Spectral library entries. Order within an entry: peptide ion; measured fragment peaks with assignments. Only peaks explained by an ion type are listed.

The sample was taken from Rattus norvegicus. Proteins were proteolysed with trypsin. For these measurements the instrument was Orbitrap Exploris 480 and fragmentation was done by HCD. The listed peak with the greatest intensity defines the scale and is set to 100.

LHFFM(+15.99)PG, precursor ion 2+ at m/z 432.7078
mz:110.07 ab:27 immonium H; mz:120.08 ab:44 immonium F; mz:173.09 ab:100 y2; mz:251.15 ab:69 b2; mz:398.22 ab:76 b3; mz:545.29 ab:60 b4; mz:550.26 ab:39 y5-CH4SO
ID confidence: probable, 95%

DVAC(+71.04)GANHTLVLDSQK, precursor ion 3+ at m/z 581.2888
mz:110.07 ab:17 immonium H; mz:129.10 ab:16 y1-H2O; mz:147.11 ab:8 y1; mz:187.11 ab:100 a2; mz:215.10 ab:34 b2; mz:216.10 ab:8 int. SQ; mz:218.10 ab:10 int. AC(+71.04)-CO; mz:246.09 ab:10 int. AC(+71.04)
mz:303.11 ab:8 int. AC(+71.04)G; mz:362.20 ab:18 y3; mz:477.23 ab:19 y4; mz:520.78 ab:8 y9 2+; mz:590.32 ab:21 y5; mz:641.84 ab:25 y12 2+; mz:689.38 ab:15 y6; mz:720.36 ab:8 y13-NH3 2+
mz:728.87 ab:29 y13 2+; mz:755.88 ab:9 y14-NH3 2+; mz:764.38 ab:46 y14 2+; mz:802.48 ab:20 y7; mz:903.51 ab:25 y8
ID confidence: probable, 90%